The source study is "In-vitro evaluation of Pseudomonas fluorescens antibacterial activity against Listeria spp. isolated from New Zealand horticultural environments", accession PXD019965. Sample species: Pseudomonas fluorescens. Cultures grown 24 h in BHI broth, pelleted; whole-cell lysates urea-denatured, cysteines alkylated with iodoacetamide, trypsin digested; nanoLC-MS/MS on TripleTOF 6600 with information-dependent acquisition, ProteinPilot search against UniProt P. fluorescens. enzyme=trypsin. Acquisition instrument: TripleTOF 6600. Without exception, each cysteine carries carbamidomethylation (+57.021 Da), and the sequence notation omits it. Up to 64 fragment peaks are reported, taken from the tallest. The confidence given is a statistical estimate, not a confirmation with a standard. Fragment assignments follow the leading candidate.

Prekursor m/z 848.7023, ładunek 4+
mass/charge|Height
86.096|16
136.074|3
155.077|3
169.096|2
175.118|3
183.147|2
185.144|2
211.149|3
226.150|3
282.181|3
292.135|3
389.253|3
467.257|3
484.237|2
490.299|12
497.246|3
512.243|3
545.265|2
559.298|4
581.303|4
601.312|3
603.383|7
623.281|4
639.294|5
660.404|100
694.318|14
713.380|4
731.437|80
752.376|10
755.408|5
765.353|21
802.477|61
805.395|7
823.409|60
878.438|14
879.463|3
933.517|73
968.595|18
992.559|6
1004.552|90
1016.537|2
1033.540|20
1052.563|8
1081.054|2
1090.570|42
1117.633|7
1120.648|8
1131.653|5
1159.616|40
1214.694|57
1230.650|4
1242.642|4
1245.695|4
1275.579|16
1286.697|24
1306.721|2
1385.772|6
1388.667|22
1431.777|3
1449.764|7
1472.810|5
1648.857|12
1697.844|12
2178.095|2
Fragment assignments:
| m/z | ion |
|---|---|
| 175.118 | y1 |
| 389.253 | y3 |
| 490.299 | y4 |
| 603.383 | y5 |
| 660.404 | y6 |
| 731.437 | y7 |
| 802.477 | y8 |
| 933.517 | y9 |
| 467.257 | y9^2 |
| 1004.552 | y10 |
| 1117.633 | y11 |
| 1214.694 | y12 |
| 1385.772 | y14 |
| 1472.810 | y15 |
| 755.408 | y30^4 |
| 639.294 | b5 |
| 752.376 | b6 |
| 823.409 | b7 |
| 1033.540 | b9 |
| 1090.570 | b10 |
| 1286.697 | b12 |
| 1449.764 | b13 |
| 1648.857 | b15 |
| 2178.095 | b21 |
| 805.395 | b7-H2O |
| 1016.537 | b9-NH3 |
| 1081.054 | b21-NH3^2 |
| 169.096 | int(AP) |
| 282.181 | int(IAP) |
| 86.096 | immonium L/I |
| 136.074 | immonium Y |
Interpretation: EIMQHIAPLGPVYQAGTLSGNPLAMAAGLTTLR
Reliability: 99%
Modified residues: none | Molecular formula: C150H247N41O44S2 | Monoisotopic mass: 3390.7792 Da | Precursor mass error: +0.3 ppm | Matched intensity: 75% | Backbone bonds with an ion: 22 of 32 | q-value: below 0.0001 | Order taken from the database: E1-M3, Q4-H5, P8-L9, P11-V12, Q14-A15, G16-L18, G20-N21, T31-L32